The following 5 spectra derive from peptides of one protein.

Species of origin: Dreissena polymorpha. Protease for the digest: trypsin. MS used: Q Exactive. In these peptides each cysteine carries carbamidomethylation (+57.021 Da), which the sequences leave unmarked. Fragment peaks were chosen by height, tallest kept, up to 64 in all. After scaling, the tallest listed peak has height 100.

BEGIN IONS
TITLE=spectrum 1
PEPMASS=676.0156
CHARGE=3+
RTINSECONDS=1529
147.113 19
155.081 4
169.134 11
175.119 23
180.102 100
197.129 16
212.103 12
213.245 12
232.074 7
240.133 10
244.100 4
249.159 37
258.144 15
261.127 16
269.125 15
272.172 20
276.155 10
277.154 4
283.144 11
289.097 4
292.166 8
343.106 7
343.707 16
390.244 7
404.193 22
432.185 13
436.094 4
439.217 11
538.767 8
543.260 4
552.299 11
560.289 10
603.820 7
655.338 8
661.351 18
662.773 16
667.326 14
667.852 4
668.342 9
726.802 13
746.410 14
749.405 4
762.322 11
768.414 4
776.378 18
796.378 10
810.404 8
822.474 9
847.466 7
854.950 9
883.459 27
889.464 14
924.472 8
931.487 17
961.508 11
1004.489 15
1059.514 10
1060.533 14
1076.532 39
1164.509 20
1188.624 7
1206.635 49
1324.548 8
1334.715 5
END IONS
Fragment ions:
y1 +K: 147.113
y2 +E: 276.155
y3 +Y: 439.217
y4 +L: 552.299
y5 +D: 667.326
y6 +E: 796.378
y7 +K: 924.472
y10 +PGK: 1206.635
y10^2+: 603.820
y11 +K: 1334.715
y12^2+ +Y: 749.405
y14^2+ +PN: 854.950
y15^2+ +G: 883.459
b2 +IM[Oxidation]: 261.127
y2-H2O: 258.144
y10-H2O: 1188.624
b2-CH4SO: 197.129
int GPN: 269.125
int GPNY: 432.185
int PGKKED: 655.338
Leading candidate: IM[Oxidation]GPNYKPGKKEDLYEK
Est. probability: 99%

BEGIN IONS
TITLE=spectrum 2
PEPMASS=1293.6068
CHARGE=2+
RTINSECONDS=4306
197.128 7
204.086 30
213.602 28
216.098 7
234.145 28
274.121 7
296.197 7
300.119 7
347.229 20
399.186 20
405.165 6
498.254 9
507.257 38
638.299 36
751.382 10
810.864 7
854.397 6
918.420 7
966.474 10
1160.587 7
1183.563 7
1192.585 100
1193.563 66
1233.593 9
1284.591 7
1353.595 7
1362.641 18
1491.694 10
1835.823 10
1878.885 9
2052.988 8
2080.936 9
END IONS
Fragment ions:
y2 +SK: 234.145
y3 +L: 347.229
y4 +C: 507.257
y5 +M: 638.299
y6 +I: 751.382
y8 +SQ: 966.474
y11 +EEE: 1353.595
y20^2+: 1192.585
b3 +SDP: 300.119
b4 +V: 399.186
b5 +V: 498.254
b11: 1233.593
b12 +E: 1362.641
b13 +E: 1491.694
b14^2+ +E: 810.864
b15^2+ +S: 854.397
b16 +Q: 1835.823
b16^2+: 918.420
y20-H2O^2+: 1183.563
parent-H2O^2+: 1284.591
int PV: 197.128
int SQ: 216.098
int CL: 274.121
int PVV: 296.197
Leading candidate: SDPVVSYRETVEEESQIMCLSK
Est. probability: 99%

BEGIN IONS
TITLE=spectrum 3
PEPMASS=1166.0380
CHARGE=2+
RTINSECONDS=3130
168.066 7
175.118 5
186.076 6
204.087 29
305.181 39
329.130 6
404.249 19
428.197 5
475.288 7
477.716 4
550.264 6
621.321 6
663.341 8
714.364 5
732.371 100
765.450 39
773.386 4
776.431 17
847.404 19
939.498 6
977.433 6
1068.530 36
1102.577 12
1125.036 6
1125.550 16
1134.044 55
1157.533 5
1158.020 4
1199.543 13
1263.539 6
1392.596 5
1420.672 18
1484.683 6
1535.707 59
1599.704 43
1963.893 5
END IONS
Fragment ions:
y3 +GTK: 305.181
y4 +V: 404.249
y5 +A: 475.288
y7 +PC: 732.371
y8 +D: 847.404
y12: 1263.539
y13 +E: 1392.596
b4: 550.264
b5 +L: 663.341
b6 +L: 776.431
b7 +Y: 939.498
b8 +E: 1068.530
b9 +G: 1125.550
b12 +PM[Oxidation]D: 1484.683
b13 +D: 1599.704
y7-H2O: 714.364
y12-CH4SO: 1199.543
b12-CH4SO: 1420.672
b13-CH4SO: 1535.707
parent-CH4SO^2+: 1134.044
parent-NH3^2+: 1157.533
int PCA: 329.130
int PCAV: 428.197
Leading candidate: YRTELLYEGPM[Oxidation]DDPCAVGTK
Est. probability: 99%

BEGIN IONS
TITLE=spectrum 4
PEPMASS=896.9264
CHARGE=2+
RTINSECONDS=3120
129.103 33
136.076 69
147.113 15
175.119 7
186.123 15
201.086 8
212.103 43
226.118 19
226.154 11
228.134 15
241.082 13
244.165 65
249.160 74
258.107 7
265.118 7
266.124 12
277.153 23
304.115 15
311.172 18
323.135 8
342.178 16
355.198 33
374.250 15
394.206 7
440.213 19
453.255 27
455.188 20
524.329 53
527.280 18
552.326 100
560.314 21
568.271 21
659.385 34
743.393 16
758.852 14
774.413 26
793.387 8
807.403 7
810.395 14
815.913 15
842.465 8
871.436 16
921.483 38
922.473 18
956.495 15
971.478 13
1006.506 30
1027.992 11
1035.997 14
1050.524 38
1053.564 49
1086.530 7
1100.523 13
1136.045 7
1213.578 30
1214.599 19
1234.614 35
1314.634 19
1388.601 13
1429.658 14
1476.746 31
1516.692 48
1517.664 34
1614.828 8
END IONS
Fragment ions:
y1 +K: 147.113
y3 +AR: 374.250
y5 +GE: 560.314
y6 +V: 659.385
y7 +D: 774.413
y8 +F: 921.483
y9 +E: 1050.524
y10 +Y: 1213.578
y11 +T: 1314.634
y12 +D: 1429.658
y13 +S: 1516.692
y13^2+: 758.852
b2 +YL: 277.153
y1-H2O: 129.103
a2: 249.160
int GEA: 258.107
int SDT: 304.115
Imm-Y: 136.076
Leading candidate: YLSDTYEFDVGEARK
Est. probability: 99%

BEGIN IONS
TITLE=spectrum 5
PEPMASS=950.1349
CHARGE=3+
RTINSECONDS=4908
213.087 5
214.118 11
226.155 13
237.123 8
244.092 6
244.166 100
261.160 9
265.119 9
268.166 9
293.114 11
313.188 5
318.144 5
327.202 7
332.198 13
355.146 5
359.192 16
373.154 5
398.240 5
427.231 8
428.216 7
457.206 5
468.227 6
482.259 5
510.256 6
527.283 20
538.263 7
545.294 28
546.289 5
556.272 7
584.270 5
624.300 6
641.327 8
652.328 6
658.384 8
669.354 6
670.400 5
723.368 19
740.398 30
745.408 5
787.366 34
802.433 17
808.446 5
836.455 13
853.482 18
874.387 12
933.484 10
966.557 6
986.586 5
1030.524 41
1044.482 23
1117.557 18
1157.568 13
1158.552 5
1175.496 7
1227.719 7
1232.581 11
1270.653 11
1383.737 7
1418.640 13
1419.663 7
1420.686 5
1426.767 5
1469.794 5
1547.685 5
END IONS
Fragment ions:
y2 +PK: 244.166
y3 +D: 359.192
y5 +SV: 545.294
y6 +I: 658.384
y7 +S: 745.408
y8 +G: 802.433
y9 +M: 933.484
y10 +P: 1030.524
y11 +S: 1117.557
y12 +D: 1232.581
y14 +GE: 1418.640
y15 +E: 1547.685
b4: 428.216
b5 +V: 527.283
b6 +N: 641.327
b7 +V: 740.398
b8 +I: 853.482
b9 +I: 966.557
y2-H2O: 226.155
b5-NH3: 510.256
b6-NH3: 624.300
b7-NH3: 723.368
b8-NH3: 836.455
int DP: 213.087
int NV: 214.118
int TY-CO: 237.123
int EN: 244.092
int TY: 265.119
int YE: 293.114
int VNV: 313.188
int NVI: 327.202
int SPMG: 373.154
int NVNV: 427.231
int ENVN: 457.206
Leading candidate: AIENVNVIIATYEGEDSPMGSISVDPK
Est. probability: 99%

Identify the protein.
Tr-type G domain-containing protein (DPMN_107685, A0A9D4K7C8).

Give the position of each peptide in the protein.
AIENVNVIIATYEGEDSPMGSISVDPK (184-210), YRTELLYEGPMDDPCAVGTK (361-380), IMGPNYKPGKKEDLYEK (423-439), SDPVVSYRETVEEESQIMCLSK (567-588), YLSDTYEFDVGEARK (628-642).

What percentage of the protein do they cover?
101 of 689 amino acid residues (15%).